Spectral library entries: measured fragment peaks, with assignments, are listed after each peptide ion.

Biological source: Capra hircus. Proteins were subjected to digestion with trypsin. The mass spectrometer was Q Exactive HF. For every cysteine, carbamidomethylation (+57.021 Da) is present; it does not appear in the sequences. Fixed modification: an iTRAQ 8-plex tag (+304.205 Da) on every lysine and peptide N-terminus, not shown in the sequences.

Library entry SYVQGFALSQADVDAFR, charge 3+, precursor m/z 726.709
101.071 47 immonium Q
105.066 16
110.071 22
136.076 33 immonium Y
147.109 17
159.104 16
175.119 60 y1+
177.102 19 int. GF-CO
203.183 19
205.097 21 int. GF
216.099 23 int. SQ
219.113 21 int. FA
227.417 45
286.142 16
305.164 19 y2-NH3+
305.207 17
322.187 15 y2+
327.690 19
330.130 15 int. DVD
374.232 29
392.239 46 b1+
393.223 97 y3+
420.232 47
508.254 23 y4+
527.303 21 a2+
537.294 32 b2-H2O+
555.304 100 b2+
607.319 54 y5+
626.382 27 a3+
654.372 92 b3+
722.346 33 y6+
782.433 47 b4+
793.383 51 y7+
839.452 94 b5+
921.441 15 y8+
958.530 20 a6+
986.517 36 b6+
1008.474 61 y9+
1057.552 43 b7+
1121.562 17 y10+
ID confidence: 99%

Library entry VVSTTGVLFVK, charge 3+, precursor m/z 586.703
110.072 10
129.102 14
141.092 8
141.104 8
145.101 21
147.108 17
153.108 9
163.112 11
201.182 38
203.183 22
205.191 7
213.086 7
215.121 8
219.150 9
219.194 36
221.194 18
227.423 29
233.165 14
251.155 7
254.116 7
305.208 23 intact tag
369.725 9
378.728 30
387.736 12
404.276 66 b1+
416.245 16
451.317 100 y1+
503.345 40 b2+
550.385 46 y2+
572.362 9 b3-H2O+
590.378 18 b3+
673.415 9 b4-H2O+
691.425 10 b4+
697.447 33 y3+
792.469 10 b5+
831.486 31 b6-H2O+
849.493 73 b6+
920.575 10
948.562 46 b7+
1061.641 9 b8+
ID confidence: 99%